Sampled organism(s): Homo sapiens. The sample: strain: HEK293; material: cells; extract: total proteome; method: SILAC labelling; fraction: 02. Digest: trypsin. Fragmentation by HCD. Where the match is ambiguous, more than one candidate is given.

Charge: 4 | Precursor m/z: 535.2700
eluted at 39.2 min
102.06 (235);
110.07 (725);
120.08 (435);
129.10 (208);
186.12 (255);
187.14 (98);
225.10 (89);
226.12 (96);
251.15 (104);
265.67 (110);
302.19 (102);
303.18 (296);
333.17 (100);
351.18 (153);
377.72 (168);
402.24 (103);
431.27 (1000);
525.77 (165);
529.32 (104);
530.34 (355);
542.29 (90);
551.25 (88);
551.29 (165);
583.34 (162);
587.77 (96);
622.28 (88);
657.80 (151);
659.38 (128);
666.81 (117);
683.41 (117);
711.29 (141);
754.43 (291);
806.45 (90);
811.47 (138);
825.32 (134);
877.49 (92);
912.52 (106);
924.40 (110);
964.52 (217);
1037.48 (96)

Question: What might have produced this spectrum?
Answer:
1) NVHMNDNVLHSAFEVGARK (0.99)

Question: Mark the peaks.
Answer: y4 at 431.27; imm(H) at 110.07; imm(F) at 120.08; y5 at 530.34; a2 at 186.12; imm(E) at 102.06; y9 at 964.52; y1-18 at 129.10; y10(2+) at 551.29; b3 at 351.18; b12-18(2+) at 657.80; b6 at 711.29; b7 at 825.32; y6 at 659.38; b12(2+) at 666.81; y5(2+) at 265.67; b8 at 924.40; internal-LH at 251.15; b3-18 at 333.17; b9 at 1037.48; b10(2+) at 587.77; y8 at 877.49; y10-18(2+) at 542.29; y7 at 806.45; internal-HS at 225.10; b11-18(2+) at 622.28